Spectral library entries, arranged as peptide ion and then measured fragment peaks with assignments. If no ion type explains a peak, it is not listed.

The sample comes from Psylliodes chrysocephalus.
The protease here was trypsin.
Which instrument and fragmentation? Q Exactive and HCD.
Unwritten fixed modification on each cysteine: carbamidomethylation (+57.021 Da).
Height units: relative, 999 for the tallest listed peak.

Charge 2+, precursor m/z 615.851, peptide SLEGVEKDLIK
86.097 / 352 <imm(L/I)>
102.055 / 71 <imm(E)>
129.102 / 396 <y1-H2O>
130.086 / 142 <y1-NH3>
147.113 / 484 <y1>
173.128 / 999 <a2>
183.112 / 59 <b2-H2O>
201.123 / 496 <b2>
260.196 / 294 <y2>
373.280 / 67 <y3>
387.185 / 70 <b4>
451.274 / 131 <y8++>
506.786 / 156 <y9-H2O++>
515.792 / 245 <y9++>
572.333 / 61 <y10++>
745.445 / 145 <y6>
858.424 / 66 <b8>
901.535 / 266 <y8>
971.499 / 140 <b9>
1030.580 / 248 <y9>
1084.588 / 68 <b10>
Match confidence: confident, 99%

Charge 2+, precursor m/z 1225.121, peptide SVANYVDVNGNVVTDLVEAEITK
187.108 / 215 <b2>
243.134 / 150 <int. EI>
248.161 / 193 <y2>
258.144 / 133 <b3>
278.115 / 155 <int. NY>
349.150 / 270 <int. ANY>
354.176 / 127 <b4-H2O>
361.244 / 180 <y3>
372.188 / 359 <b4>
448.218 / 160 <int. VANY>
507.259 / 236 <a5>
517.241 / 292 <b5-H2O>
518.225 / 298 <b5-NH3>
535.251 / 562 <b5>
561.326 / 362 <y5>
616.312 / 188 <b6-H2O>
617.293 / 203 <b6-NH3>
634.323 / 187 <b6>
690.369 / 561 <y6>
731.331 / 158 <b7-H2O>
732.323 / 149 <b7-NH3>
749.350 / 252 <b7>
789.438 / 278 <y7>
848.420 / 143 <b8>
902.526 / 211 <y8>
1017.548 / 202 <y9>
1118.594 / 671 <y10>
1217.663 / 648 <y11>
1316.734 / 170 <y12>
1430.783 / 161 <y13>
1487.796 / 508 <y14>
1601.839 / 999 <y15>
1700.911 / 304 <y16>
1815.941 / 784 <y17>
1915.008 / 388 <y18>
Match confidence: confident, 99%

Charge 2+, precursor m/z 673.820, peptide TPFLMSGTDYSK
104.053 / 38 <imm(M)>
120.081 / 732 <imm(F)>
129.102 / 215 <y1-H2O>
130.086 / 138 <y1-NH3>
136.075 / 185 <imm(Y)>
147.113 / 239 <y1>
171.113 / 544 <a2>
199.108 / 483 <b2>
216.134 / 72 <y2-H2O>
217.134 / 358 <int. PF-CO>
233.165 / 271 <int. FL-CO>
234.145 / 303 <y2>
245.128 / 447 <int. PF>
261.159 / 172 <int. FL>
328.164 / 125 <b3-H2O>
346.176 / 697 <b3>
358.212 / 254 <int. PFL>
361.135 / 77 <int. SGTD>
397.208 / 270 <y3>
431.266 / 145 <a4>
441.250 / 48 <b4-H2O>
459.260 / 316 <b4>
489.253 / 37 <int. PFLM>
512.236 / 91 <y4>
572.291 / 56 <b5-H2O>
590.300 / 63 <b5>
623.294 / 366 <y11++>
664.816 / 77 <p-H2O++>
670.305 / 224 <y6>
739.329 / 41 <y7-H2O>
757.336 / 695 <y7>
870.362 / 81 <y8-H2O>
888.376 / 999 <y8>
950.432 / 50 <b9>
983.449 / 50 <y9-H2O>
1001.462 / 602 <y9>
1148.531 / 432 <y10>
1245.579 / 42 <y11>
Match confidence: confident, 99%

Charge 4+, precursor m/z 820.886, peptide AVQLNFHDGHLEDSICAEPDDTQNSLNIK
232.074 / 80 <int. CA>
260.197 / 108 <y2>
299.172 / 167 <b3>
328.114 / 208 <int. PDD>
361.116 / 175 <int. CAE>
374.240 / 152 <y3>
429.160 / 87 <int. PDDT>
487.324 / 87 <y4>
574.357 / 133 <y5>
613.805 / 163 <y11-H2O++>
614.301 / 177 <y11-NH3++>
622.810 / 999 <y11++>
681.333 / 67 <b12++>
688.403 / 313 <y6>
738.847 / 190 <b13++>
773.358 / 365 <b14-H2O++>
782.364 / 453 <b14++>
799.436 / 56 <y7-NH3>
816.460 / 158 <y7>
829.900 / 378 <b15-H2O++>
838.904 / 217 <b15++>
917.506 / 155 <y8>
918.920 / 332 <b16++>
925.445 / 53 <b8>
954.441 / 292 <b17++>
1018.962 / 397 <b18++>
1032.532 / 186 <y9>
1147.557 / 159 <y10>
1226.601 / 111 <y11-H2O>
1227.592 / 133 <y11-NH3>
1244.612 / 826 <y11>
1476.674 / 51 <b13>
1676.800 / 62 <b15>
Match confidence: confident, 99%